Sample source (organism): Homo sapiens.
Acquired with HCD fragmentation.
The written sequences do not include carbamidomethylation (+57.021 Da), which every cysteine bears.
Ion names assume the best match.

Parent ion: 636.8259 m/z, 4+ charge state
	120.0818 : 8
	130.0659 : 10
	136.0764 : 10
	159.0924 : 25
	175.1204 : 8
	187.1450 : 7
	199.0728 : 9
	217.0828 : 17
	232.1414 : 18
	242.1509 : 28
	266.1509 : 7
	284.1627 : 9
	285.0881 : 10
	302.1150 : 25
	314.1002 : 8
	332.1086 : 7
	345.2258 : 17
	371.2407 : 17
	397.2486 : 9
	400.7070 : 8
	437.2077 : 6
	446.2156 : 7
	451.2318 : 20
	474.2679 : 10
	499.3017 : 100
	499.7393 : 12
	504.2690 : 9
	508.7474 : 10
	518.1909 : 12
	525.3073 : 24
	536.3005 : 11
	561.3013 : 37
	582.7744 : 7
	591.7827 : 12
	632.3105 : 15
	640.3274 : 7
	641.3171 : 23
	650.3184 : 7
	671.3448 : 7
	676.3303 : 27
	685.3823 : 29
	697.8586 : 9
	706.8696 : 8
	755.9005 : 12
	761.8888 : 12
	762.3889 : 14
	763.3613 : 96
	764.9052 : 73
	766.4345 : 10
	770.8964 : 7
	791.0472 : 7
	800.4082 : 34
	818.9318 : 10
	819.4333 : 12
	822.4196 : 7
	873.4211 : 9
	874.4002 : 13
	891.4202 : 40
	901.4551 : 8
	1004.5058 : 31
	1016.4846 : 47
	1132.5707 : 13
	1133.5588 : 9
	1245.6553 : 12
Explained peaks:
159.09 → W immonium
175.12 → y1
199.07 → int(DT-H2O)
217.08 → int(DT)
232.14 → y2
242.15 → int(LQ)
266.15 → int(PSV-H2O)
284.16 → int(PSV)
302.12 → int(WD)
314.10 → int(DTD-H2O)
332.11 → int(DTD)
345.23 → y3
371.24 → b3
397.25 → int(PSVL)
400.71 → b6^2
437.21 → y8-H2O^2
446.22 → y8^2
451.23 → b7^2
474.27 → y4
499.30 → b4
499.74 → b8-H2O^2
508.75 → b8^2
518.19 → int(WDTD)
525.31 → int(PSVLQ)
561.30 → y5
591.78 → b10-H2O^2
641.32 → b11-H2O^2
650.32 → b11^2
676.33 → y6
685.38 → b5
697.86 → b12-H2O^2
706.87 → b12^2
755.90 → y14-H2O^2
761.89 → b13-H2O^2
762.39 → b13-NH3^2
763.36 → y7
764.91 → y14^2
770.90 → b13^2
800.41 → b6
818.93 → b14-NH3^2
819.43 → b14-NH3^2 13C
822.42 → y15^2
874.40 → y8-NH3
891.42 → y8
901.46 → b7
1004.51 → y9
1016.48 → b8
1132.57 → y10
1245.66 → y11
Leading candidate: RTLQWDTDPSVLQLQSDSELGR
ID confidence: confident
PTMs: none
Calculated mass: 2543.2616 Da
Error: +5.1 ppm
Explained intensity: 88%
Taxon: Homo sapiens
Observed mass: 2543.274 Da
Stretches of unproven order: R1-L3, P9-V11